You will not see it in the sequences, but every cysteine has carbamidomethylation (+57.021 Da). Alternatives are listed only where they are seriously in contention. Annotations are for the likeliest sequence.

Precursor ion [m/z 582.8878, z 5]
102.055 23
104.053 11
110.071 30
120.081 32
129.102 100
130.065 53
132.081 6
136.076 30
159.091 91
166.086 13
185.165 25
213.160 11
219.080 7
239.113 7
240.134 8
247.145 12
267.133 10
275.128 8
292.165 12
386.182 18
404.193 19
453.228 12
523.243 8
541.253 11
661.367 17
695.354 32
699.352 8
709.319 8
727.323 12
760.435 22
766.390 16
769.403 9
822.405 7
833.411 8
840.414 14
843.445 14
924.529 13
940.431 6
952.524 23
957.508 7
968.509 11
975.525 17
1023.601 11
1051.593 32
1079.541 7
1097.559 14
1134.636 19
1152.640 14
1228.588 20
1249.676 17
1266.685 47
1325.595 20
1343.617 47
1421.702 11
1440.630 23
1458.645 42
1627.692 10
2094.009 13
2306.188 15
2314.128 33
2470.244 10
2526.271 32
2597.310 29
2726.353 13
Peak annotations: E immonium (102.06), M immonium (104.05), H immonium (110.07), F immonium (120.08), Y immonium (136.08), W immonium (159.09), y1+ (166.09), int(HT) (239.11), y2+ (267.13), b2+ (292.17), y3-H2O+ (386.18), y3+ (404.19), y4-H2O+ (523.24), y4+ (541.25), y5-H2O+ (709.32), y6-H2O+ (822.41), y6+ (840.41), y7+ (968.51), a9+ (1023.60), b9+ (1051.59), y8-H2O+ (1079.54), y8+ (1097.56), b10-H2O+ (1134.64), b10+ (1152.64), y9+ (1228.59), b11+ (1266.69), y10+ (1343.62), y11-H2O+ (1440.63), y11+ (1458.65), y12-NH3+ (1627.69)
Possible peptides:
#1 KYPIEHGIITNWDDMEKIWHHTF, 0.99
Calculated mass: 2909.3959 Da
Mass error: +2.3 ppm
Explained intensity: 50%
Backbone bonds with an ion: 14 of 22

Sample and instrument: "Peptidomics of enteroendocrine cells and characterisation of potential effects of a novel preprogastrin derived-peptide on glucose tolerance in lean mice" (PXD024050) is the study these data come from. Sample organism: Mus musculus. Digestion enzyme: none used. The instrument used was Q Exactive.